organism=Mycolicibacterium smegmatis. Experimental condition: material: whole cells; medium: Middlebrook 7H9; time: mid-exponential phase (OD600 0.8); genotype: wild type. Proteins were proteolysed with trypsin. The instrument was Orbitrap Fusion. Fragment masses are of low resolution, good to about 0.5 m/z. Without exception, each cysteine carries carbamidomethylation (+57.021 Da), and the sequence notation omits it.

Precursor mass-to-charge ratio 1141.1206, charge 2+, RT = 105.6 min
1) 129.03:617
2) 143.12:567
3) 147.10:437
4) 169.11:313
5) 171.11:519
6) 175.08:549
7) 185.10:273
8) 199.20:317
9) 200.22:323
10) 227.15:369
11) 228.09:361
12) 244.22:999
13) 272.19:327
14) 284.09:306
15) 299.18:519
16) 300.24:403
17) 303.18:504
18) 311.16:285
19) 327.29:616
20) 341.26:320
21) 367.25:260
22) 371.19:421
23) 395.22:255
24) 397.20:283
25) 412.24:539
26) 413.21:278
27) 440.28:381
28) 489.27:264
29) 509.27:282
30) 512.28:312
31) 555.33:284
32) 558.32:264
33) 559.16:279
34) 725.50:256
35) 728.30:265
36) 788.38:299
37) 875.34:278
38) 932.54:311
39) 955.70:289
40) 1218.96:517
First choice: GLGVLIDAVFNHLGPSGNYLPK
Certainty: fairly confident, 90%
Monoisotopic mass: 2280.2267 Da | Precursor error: -0.0 ppm | Backbone bonds with an ion: 7 of 21 | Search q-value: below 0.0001 | From protein: Malto-oligosyltrehalose trehalohydrolase (treZ, I7G8P5) | Species: Mycolicibacterium smegmatis | Residues whose order the peaks leave open: G1-L2, G3-V4, I6-L13, P15-L20
Peak annotations:
1) 129.03:617 "y1-H2O"
2) 143.12:567 "a2"
3) 147.10:437 "y1"
4) 169.11:313 "none"
5) 171.11:519 "b2"
6) 175.08:549 "none"
7) 185.10:273 "none"
8) 199.20:317 "none"
9) 200.22:323 "a3"
10) 227.15:369 "y2-NH3"
11) 228.09:361 "none"
12) 244.22:999 "y2"
13) 272.19:327 "none"
14) 284.09:306 "none"
15) 299.18:519 "a4"
16) 300.24:403 "none"
17) 303.18:504 "none"
18) 311.16:285 "none"
19) 327.29:616 "b4"
20) 341.26:320 "none"
21) 367.25:260 "none"
22) 371.19:421 "none"
23) 395.22:255 "none"
24) 397.20:283 "none"
25) 412.24:539 "a5"
26) 413.21:278 "none"
27) 440.28:381 "b5"
28) 489.27:264 "none"
29) 509.27:282 "none"
30) 512.28:312 "none"
31) 555.33:284 "none"
32) 558.32:264 "none"
33) 559.16:279 "none"
34) 725.50:256 "none"
35) 728.30:265 "none"
36) 788.38:299 "none"
37) 875.34:278 "y8"
38) 932.54:311 "y9"
39) 955.70:289 "none"
40) 1218.96:517 "none"